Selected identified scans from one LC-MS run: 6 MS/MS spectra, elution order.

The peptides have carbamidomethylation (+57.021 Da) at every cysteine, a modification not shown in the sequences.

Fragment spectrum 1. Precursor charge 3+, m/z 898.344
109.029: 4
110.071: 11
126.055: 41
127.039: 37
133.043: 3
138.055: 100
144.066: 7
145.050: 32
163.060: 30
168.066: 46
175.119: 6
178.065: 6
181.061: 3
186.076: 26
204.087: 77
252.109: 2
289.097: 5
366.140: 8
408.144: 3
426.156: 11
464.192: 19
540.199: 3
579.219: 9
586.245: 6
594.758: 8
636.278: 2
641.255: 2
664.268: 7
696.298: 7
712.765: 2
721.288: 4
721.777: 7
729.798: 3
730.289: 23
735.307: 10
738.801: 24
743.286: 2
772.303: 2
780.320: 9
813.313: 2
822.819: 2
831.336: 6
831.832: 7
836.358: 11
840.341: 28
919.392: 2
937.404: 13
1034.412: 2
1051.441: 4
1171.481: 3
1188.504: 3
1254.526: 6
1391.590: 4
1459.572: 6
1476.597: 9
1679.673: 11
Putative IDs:
  CQHN[+1216.4229]TTGVDCER, 0.90
Mods: an N-glycan of composition HexNAc2Hex5 on N4; Chemical formula: C101H165N23O58S2; Species: Mus musculus
Peak annotations:
ion	m/z
y1	175.119
y3	464.192
y4	579.219
y6	735.307
y7	836.358
y8	937.404
y9	1051.441
y10	1188.504
y10^2	594.758
b2	289.097
b3	426.156
b4	540.199
y8-H2O	919.392
y9-NH3	1034.412
y10-NH3	1171.481
y10-NH3^2	586.245
b3-H2O	408.144
a1	133.043
HexNAc fragment	138.055
HexNAc fragment	144.066
HexNAc-2H2O	168.066
HexNAc-H2O	186.076
HexNAc	204.087
HexHexNAc	366.140
Y0^2	738.801
Y1^2	840.341
Y0	1476.597
Y1	1679.673
int(HN)	252.109
immonium H	110.071

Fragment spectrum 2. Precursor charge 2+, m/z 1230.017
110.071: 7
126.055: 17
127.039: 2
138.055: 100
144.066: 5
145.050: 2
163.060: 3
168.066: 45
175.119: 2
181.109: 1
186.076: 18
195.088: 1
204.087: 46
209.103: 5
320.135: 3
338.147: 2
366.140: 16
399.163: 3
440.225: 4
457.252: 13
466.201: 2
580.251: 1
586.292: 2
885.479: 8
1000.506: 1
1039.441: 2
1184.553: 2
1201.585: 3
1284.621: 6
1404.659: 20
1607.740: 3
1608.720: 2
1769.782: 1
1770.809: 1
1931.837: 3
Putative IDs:
  SN[+1257.4494]DSVLEPANR, 0.90
Mods: an N-glycan of composition HexNAc3Hex4 on N2; Chemical formula: C96H159N19O55; Species: Mus musculus
Peak annotations:
ion	m/z
y1	175.119
y4	457.252
y5	586.292
y8	885.479
y9	1000.506
y4-NH3	440.225
HexNAc fragment	138.055
HexNAc fragment	144.066
HexNAc-2H2O	168.066
HexNAc-H2O	186.076
HexNAc	204.087
HexHexNAc	366.140
Y0	1201.585
Y1	1404.659
Y2	1607.740
Y3	1769.782
Y4	1931.837

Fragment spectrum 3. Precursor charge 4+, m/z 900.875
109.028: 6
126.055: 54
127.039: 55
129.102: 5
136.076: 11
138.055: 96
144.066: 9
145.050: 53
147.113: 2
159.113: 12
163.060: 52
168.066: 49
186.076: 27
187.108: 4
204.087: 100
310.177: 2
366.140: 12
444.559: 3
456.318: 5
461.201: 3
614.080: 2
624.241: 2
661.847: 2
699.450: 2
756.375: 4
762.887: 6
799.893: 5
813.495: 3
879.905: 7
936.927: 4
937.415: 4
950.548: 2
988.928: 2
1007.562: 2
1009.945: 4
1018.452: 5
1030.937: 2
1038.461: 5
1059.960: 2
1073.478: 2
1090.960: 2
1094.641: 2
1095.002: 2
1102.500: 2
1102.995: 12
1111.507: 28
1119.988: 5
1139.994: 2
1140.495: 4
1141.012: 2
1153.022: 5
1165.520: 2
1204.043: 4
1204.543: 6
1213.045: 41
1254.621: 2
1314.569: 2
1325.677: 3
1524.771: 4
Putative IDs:
  SVYNCSGEACSGHNRSPLVK, carrying an N-glycan of composition HexNAc2Hex6 (+1378.476 Da) at an undetermined site, 0.90
Peak annotations:
ion	m/z
y1	147.113
y4	456.318
y6	699.450
y7	813.495
y8	950.548
y9	1007.562
y11	1254.621
y12	1325.677
y14^2	756.375
y15^2	799.893
y16^2	879.905
y17^2	936.927
y18^2	1018.452
b2	187.108
b5	624.241
b18^2	988.928
b19^2	1038.461
y1-H2O	129.102
y18-NH3^2	1009.945
a2	159.113
HexNAc fragment	138.055
HexNAc fragment	144.066
HexNAc-2H2O	168.066
HexNAc-H2O	186.076
HexNAc	204.087
HexHexNAc	366.140
Y0^2	1111.507
Y1^2	1213.045
Y2^2	1314.569
immonium Y	136.076

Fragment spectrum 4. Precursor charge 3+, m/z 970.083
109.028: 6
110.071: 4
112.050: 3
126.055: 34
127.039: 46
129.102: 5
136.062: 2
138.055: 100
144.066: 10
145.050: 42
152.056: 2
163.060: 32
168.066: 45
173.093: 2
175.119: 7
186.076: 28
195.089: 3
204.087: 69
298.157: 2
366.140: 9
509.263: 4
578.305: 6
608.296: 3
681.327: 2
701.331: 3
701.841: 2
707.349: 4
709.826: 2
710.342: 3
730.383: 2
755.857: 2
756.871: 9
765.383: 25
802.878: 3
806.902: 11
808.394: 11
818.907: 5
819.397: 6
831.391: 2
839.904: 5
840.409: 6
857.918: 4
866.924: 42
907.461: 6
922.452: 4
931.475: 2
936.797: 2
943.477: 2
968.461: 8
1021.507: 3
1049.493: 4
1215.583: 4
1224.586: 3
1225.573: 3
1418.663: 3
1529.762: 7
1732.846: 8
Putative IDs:
  KWGHN[+1378.4757]VTEFQQR, 0.90
Mods: an N-glycan of composition HexNAc2Hex6 on N5; Chemical formula: C120H186N24O59; Species: Mus musculus
Peak annotations:
ion	m/z
y1	175.119
y4	578.305
y5	707.349
y6	808.394
y7	907.461
y8	1021.507
y10	1215.583
y10^2	608.296
y11^2	701.331
b4	509.263
b2-NH3	298.157
HexNAc fragment	138.055
HexNAc fragment	144.066
HexNAc-2H2O	168.066
HexNAc-H2O	186.076
HexNAc	204.087
HexHexNAc	366.140
Y0^2	765.383
Y1^2	866.924
Y2^2	968.461
Y3^2	1049.493
Y0	1529.762
Y1	1732.846
int(GH)	195.089
immonium H	110.071

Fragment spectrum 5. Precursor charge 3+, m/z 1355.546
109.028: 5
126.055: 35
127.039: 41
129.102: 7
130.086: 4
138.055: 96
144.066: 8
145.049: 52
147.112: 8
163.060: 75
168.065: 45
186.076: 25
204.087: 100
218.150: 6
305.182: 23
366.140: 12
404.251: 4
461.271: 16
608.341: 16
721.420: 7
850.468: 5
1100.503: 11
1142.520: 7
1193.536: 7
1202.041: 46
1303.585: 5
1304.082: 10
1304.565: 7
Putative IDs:
  GN[+1864.6342]CTDRNIQCMEIFGVSAK, 0.90
Mods: an N-glycan of composition HexNAc2Hex9 on N2; Chemical formula: C159H262N30O86S3
Peak annotations:
ion	m/z
y1	147.112
y2	218.150
y3	305.182
y4	404.251
y5	461.271
y6	608.341
y7	721.420
y8	850.468
y1-H2O	129.102
y1-NH3	130.086
HexNAc fragment	138.055
HexNAc fragment	144.066
HexNAc-2H2O	168.065
HexNAc-H2O	186.076
HexNAc	204.087
HexHexNAc	366.140
Y0^2	1100.503
Y1^2	1202.041
Y2^2	1303.585
Y2^2+i	1304.082

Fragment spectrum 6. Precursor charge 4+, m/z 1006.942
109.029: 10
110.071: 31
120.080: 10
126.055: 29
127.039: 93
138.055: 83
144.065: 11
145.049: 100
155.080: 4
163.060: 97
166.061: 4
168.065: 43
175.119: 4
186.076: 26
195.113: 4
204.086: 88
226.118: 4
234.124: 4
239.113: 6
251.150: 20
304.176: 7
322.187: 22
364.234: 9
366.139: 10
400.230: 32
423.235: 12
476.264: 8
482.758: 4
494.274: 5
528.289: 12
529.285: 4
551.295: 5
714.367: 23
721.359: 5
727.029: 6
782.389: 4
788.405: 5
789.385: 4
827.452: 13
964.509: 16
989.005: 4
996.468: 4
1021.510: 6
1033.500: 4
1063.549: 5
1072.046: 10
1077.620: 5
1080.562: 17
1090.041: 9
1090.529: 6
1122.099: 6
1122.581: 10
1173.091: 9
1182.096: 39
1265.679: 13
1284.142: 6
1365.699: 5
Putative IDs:
  ALHTAGMN[+1864.6342]VSTLHLWQPAGR, 0.90
Mods: an N-glycan of composition HexNAc2Hex9 on N8; Chemical formula: C165H266N32O81S; Species: Mus musculus
Peak annotations:
ion	m/z
y1	175.119
y4	400.230
y5	528.289
y6	714.367
y7	827.452
y8	964.509
y8^2	482.758
y11	1265.679
b3	322.187
b4	423.235
b5	494.274
b6	551.295
b3-H2O	304.176
b5-H2O	476.264
HexNAc fragment	138.055
HexNAc fragment	144.065
HexNAc-2H2O	168.065
HexNAc-H2O	186.076
HexNAc	204.086
HexHexNAc	366.139
Y1^3	788.405
Y0^2	1080.562
Y1^2	1182.096
int(QP)	226.118
int(HT)	239.113
int(LH)	251.150
int(LHL)	364.234
immonium H	110.071

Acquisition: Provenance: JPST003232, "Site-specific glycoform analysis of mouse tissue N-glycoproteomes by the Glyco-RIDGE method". The sample analysed here came from Mus musculus. The study maps site-specific N-glycoforms across six mouse tissues (kidney, liver, pancreas, spleen, stomach, testis) to compare glycan heterogeneity between tissues. It uses an MS1-based glycopeptide detection method (Glyco-RIDGE). Glycopeptides were desialylated and some were fractionated on reversed-phase (ODS) before LC-MS. Conditions of this sample: material: testis. The protein sample was treated with trypsin for digestion. The experiment used LTQ Orbitrap Velos as its mass spectrometer.